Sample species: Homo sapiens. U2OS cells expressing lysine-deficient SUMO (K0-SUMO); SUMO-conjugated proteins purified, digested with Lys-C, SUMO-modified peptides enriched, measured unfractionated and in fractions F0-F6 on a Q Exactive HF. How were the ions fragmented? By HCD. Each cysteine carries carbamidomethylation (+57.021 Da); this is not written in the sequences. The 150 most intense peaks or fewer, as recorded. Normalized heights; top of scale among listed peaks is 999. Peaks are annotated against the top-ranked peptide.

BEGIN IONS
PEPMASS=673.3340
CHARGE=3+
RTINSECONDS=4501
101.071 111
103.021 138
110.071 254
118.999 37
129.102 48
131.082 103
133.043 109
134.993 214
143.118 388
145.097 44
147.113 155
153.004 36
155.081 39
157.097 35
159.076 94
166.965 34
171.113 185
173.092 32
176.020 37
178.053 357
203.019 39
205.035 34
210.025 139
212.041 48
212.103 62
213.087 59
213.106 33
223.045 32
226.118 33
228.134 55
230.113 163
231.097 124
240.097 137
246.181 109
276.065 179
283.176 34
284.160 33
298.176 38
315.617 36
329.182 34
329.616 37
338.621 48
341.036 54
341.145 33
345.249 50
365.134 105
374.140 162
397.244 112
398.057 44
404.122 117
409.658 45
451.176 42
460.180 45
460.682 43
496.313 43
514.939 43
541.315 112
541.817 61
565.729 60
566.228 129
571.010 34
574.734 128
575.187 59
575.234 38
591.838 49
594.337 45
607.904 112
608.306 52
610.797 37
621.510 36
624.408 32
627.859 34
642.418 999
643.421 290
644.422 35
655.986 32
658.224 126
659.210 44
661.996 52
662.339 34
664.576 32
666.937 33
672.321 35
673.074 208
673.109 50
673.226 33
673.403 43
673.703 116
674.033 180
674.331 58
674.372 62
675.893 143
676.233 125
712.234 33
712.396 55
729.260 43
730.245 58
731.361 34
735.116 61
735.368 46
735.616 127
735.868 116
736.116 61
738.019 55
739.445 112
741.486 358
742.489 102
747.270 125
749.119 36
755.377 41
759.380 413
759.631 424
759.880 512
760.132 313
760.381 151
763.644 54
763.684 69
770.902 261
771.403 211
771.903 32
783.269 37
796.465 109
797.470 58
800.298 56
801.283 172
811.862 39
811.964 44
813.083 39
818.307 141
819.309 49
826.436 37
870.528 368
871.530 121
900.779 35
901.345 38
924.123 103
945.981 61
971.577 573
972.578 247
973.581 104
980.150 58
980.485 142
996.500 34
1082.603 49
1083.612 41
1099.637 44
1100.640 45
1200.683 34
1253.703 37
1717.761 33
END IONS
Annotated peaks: y1 at 147.113; y2 at 246.181; y3 at 345.249; y6 at 642.418; y7 at 741.486; y8 at 870.528; y9 at 971.577; y10 at 1099.637; y11 at 1200.683; b2 at 276.065; b3 at 404.122; b5 at 575.187; b7 at 747.270; b8 at 818.307; y1-H2O at 129.102; y6-H2O at 624.408; y10-NH3 at 1082.603; y10-H2O++ at 541.315; y11-H2O++ at 591.838; y12-H2O at 1253.703; b6-H2O at 658.224; b6-NH3 at 659.210; b7-H2O at 729.260; b7-NH3 at 730.245; b8-H2O at 800.298; b8-NH3 at 801.283; b9-H2O at 901.345; a1 at 133.043; VPS internal at 284.160; PSL internal at 298.176; VPSL internal at 397.244; PSLVV internal at 496.313; imm Q at 101.071; y10-H2O++ 13C at 541.817; y6 13C at 643.421; y6 13C2 at 644.422; y7 13C at 742.489; b8 13C at 819.309; y8 13C at 871.530; y9 13C at 972.578; y9 13C2 at 973.581; y10-NH3 13C at 1083.612; y10 13C at 1100.640
Best hit: CDQGNTAATQTEVPSLVVK
Est. probability: 99%
Lower-ranked matches: nothing close
Calculated monoisotopic mass: 2016.9786 Da | Error: +0.8 ppm | Source protein: MORC family CW-type zinc finger protein 3 (MORC3, Q14149) | Position in protein: 632-650 | Observed mass: 2016.980 Da | Residues the ladder does not order: C1-D2, G4-N5, T6-A7, P14-L16